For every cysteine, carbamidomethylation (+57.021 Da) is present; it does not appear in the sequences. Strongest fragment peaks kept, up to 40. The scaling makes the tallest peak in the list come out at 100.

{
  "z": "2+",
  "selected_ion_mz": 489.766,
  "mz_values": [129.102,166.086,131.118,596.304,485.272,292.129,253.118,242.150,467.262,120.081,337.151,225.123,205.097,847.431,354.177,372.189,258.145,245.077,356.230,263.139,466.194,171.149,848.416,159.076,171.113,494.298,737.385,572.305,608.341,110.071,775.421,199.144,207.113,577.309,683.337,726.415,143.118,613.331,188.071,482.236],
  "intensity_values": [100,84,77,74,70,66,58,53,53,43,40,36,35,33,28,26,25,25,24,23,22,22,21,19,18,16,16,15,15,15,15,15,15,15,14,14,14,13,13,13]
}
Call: LQENKISF
Probability: 99%
Alternative assignments: n/a
PTMs: none; Chemical formula: C44H71N11O14; Calculated mass: 977.5182 Da; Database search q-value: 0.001; Organism: Caenorhabditis elegans; Observed mass: 977.517 Da; Stretches of unproven order: L1-Q2
Fragment ions: 166.086 = y_1; 596.304 = b_5-NH3; 485.272 = int. ENKI; 253.118 = y_2; 242.150 = b_2; 120.081 = immonium F; 225.123 = b_2-NH3; 847.431 = y_7-H2O; 354.177 = int. ENK-H2O; 372.189 = int. ENK; 356.230 = int. NKI; 848.416 = y_7-NH3; 494.298 = y_4; 737.385 = y_6; 608.341 = y_5; 726.415 = b_6; 613.331 = b_5

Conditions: Species sampled: Caenorhabditis elegans. Conditions of this sample: strain: syp-4::ha(ie29); gfp::cosa-1(meIs8); genotype: HA-tagged SYP-4, GFP-tagged COSA-1; material: meiotic nuclei from germline; time: young adult (48 hours after L1); medium: peptone-enriched nematode growth medium with E. coli OP50; treatment: bait: anti-HA antibody (SYP-4::HA); extract: anti-HA immunoprecipitation, in-gel digestion. enzyme=chymotrypsin.